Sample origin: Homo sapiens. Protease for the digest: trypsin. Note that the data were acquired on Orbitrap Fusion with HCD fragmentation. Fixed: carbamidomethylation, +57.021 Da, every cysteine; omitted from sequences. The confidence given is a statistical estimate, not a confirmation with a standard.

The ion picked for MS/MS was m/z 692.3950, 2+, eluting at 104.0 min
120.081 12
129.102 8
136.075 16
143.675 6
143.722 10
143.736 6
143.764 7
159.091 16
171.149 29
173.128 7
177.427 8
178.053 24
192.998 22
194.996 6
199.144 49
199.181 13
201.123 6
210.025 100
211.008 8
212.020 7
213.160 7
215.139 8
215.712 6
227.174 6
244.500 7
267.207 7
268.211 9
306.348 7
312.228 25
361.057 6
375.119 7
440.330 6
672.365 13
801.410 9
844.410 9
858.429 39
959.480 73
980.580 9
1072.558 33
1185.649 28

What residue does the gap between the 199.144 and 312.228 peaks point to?
Delta = 113.084; match: leucine or isoleucine (L/I) (residue mass 113.084).

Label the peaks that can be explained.
268.211 = y2, 672.365 = y6, 801.410 = y7, 858.429 = y8, 959.480 = y9, 1072.558 = y10, 1185.649 = y11, 199.144 = b2, 312.228 = b3, 171.149 = a2, 199.181 = int. LL-28, 213.160 = int. VL, 215.139 = int. LT, 227.174 = int. LL

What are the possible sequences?
1. VVLLTGETSTDLK[+8.0142] 0.99

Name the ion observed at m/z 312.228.
You are looking at b3 at m/z 312.228, which corresponds to the first 3 residues (VVL), charge 1+.

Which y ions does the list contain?
y2, y6, y7, y8, y9, y10 and y11.

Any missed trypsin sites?
None.